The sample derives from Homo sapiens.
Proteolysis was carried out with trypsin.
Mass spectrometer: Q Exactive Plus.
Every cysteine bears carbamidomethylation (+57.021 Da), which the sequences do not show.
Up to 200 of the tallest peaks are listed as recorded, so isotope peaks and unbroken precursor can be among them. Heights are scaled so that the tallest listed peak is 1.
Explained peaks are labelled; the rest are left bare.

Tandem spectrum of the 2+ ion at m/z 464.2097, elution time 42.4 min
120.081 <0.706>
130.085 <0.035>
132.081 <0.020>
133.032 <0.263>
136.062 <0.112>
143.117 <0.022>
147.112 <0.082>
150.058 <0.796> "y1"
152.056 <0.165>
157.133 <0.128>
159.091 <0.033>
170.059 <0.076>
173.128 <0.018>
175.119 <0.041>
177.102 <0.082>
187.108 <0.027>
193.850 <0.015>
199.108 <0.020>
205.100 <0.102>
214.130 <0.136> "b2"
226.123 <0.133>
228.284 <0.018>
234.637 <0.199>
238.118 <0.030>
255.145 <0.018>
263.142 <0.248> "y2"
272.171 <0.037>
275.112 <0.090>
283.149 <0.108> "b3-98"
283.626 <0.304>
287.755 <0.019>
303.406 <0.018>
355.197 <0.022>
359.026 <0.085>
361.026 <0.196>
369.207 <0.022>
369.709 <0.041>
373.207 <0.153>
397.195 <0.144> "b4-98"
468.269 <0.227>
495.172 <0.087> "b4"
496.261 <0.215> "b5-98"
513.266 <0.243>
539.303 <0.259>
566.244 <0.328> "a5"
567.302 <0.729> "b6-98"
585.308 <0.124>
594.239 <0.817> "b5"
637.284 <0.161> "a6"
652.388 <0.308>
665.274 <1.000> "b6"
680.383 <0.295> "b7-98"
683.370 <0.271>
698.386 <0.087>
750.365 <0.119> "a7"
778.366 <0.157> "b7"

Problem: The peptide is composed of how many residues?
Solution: Length: 8 residues.

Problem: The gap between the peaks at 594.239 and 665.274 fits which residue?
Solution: For a gap of 71.035, the match is alanine (A), with residue mass 71.037.

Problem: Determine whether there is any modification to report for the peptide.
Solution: Yes, the peptide bears phosphorylation on S3.

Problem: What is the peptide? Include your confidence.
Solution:
1) RGS[Phospho]NVALM (confident, 99%)

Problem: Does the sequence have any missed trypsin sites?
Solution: 1 altogether: after R1.